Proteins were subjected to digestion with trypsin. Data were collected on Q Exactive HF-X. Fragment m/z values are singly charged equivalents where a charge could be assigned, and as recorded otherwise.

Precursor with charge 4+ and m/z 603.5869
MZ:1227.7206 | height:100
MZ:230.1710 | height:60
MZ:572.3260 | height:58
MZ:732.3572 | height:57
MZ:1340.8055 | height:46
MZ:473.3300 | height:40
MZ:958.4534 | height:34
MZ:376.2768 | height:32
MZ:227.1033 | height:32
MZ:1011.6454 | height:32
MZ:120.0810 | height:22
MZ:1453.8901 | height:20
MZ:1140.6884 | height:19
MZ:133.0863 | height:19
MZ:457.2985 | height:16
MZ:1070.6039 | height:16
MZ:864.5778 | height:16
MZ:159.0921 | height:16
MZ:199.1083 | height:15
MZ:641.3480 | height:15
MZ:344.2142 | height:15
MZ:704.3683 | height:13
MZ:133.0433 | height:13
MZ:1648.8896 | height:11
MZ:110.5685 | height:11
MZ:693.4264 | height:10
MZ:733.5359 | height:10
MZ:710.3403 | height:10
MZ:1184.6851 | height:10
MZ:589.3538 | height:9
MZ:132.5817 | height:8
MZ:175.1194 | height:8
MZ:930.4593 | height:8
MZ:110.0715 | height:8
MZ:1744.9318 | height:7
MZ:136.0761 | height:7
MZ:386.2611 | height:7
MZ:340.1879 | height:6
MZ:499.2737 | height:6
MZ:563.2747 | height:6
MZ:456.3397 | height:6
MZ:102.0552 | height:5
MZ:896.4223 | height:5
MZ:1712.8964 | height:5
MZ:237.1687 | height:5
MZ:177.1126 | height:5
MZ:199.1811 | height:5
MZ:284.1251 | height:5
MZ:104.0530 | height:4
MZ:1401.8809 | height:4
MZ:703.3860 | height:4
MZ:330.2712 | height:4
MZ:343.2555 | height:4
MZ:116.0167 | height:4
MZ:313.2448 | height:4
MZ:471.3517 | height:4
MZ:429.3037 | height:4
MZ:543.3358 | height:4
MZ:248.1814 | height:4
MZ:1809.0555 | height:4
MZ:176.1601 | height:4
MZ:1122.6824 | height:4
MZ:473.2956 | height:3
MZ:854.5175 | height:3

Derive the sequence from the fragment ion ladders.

Neutral precursor mass: 2410.318 Da, from m/z 603.5869 at charge 4+.

From a start of water plus a proton (19.018), the y ions read from the C-terminal end:
y1 376.2768: +357.2590 = K(+229.16)
y2 733.5359: +357.2591 = K(+229.16)
y3 864.5778: +131.0419 = M
y4 1011.6454: +147.0676 = F
y5 1140.6884: +129.0430 = E
y6 1227.7206: +87.0322 = S
y7 1340.8055: +113.0849 = L/I
y8 1453.8901: +113.0846 = L/I
Gap between the last y ion and the whole peptide (MH+): 957.44 = residues not identified by this step

b ladder as read from the N-terminus, with a proton (1.007) as the base:
b1 344.2142: +343.2069 = N with the terminal +229.16
b2 457.2985: +113.0843 = L/I
b3 572.3260: +115.0275 = D
b4 732.3572: +160.0312 = C(+57.02)
b6 958.4534: +226.0962 = a gap (could be E + P, in either order)

Reading, N- to C-terminus: [TMT6plex]-NLDC[Carbamidomethyl][226.0962]LLSEFMK[TMT6plex]K[TMT6plex] (unresolved stretches are given as masses). Read L as L or I.

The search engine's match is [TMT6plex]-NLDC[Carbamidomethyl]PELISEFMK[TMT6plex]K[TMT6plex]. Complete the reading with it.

226.0962: PE, 226.095 by calculation
The whole peptide comes to 2410.321 Da, against 2410.318 measured.

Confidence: 99%
Ion assignments:
* 376.28 = y1 +K[TMT6plex]
* 733.54 = y2 +K[TMT6plex]
* 864.58 = y3 +M
* 1011.65 = y4 +F
* 1140.69 = y5 +E
* 1227.72 = y6 +S
* 1340.81 = y7 +I
* 1453.89 = y8 +L
* 344.21 = b1 +[TMT6plex]-N
* 457.30 = b2 +L
* 572.33 = b3 +D
* 732.36 = b4 +C[Carbamidomethyl]
* 958.45 = b6 +PE
* 1122.68 = y5-H2O
* 429.30 = a2
* 930.46 = a6
* 199.11 = internal-PE-CO
* 227.10 = internal-PE
* 340.19 = internal-PEL
* 102.06 = Imm-E
* 104.05 = Imm-M
* 120.08 = Imm-F
* 133.04 = Imm-C(cam)
* 230.17 = intact tag